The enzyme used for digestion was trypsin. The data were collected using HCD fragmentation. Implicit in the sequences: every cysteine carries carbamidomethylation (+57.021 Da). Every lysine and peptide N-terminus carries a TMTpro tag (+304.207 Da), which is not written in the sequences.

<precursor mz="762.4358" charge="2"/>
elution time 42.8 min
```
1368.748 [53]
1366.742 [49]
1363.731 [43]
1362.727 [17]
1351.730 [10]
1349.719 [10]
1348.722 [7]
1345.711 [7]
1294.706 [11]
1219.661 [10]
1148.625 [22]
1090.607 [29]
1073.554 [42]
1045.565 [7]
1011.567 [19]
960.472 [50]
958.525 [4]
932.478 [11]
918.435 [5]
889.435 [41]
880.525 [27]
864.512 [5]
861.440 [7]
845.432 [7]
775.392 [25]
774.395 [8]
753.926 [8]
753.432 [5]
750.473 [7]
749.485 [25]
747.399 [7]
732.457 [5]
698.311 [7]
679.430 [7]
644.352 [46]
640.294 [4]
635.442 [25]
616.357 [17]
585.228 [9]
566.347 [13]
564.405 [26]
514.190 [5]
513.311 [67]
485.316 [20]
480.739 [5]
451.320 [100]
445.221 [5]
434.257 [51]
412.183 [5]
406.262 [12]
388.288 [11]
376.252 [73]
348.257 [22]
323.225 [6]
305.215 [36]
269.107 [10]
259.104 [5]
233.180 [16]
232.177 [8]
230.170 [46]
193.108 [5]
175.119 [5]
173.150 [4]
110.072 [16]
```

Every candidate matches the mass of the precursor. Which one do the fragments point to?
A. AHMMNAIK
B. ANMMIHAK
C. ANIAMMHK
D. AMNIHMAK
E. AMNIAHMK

A.

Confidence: 0.99
Explained peaks: [(110.072, "imm. H"), (269.107, "internal HM"), (305.215, "tag ion"), (348.257, "a1"), (376.252, "b1"), (445.221, "b5^2"), (451.320, "y1"), (480.739, "b6^2"), (485.316, "a2"), (513.311, "b2"), (514.190, "internal HMMN"), (564.405, "y2"), (616.357, "a3"), (635.442, "y3"), (644.352, "b3"), (732.457, "y4-NH3"), (747.399, "a4"), (749.485, "y4"), (753.432, "p-H2O^2"), (753.926, "p-NH3^2"), (775.392, "b4"), (861.440, "a5"), (880.525, "y5"), (889.435, "b5"), (932.478, "a6"), (960.472, "b6"), (1011.567, "y6"), (1045.565, "a7"), (1073.554, "b7"), (1148.625, "y7")]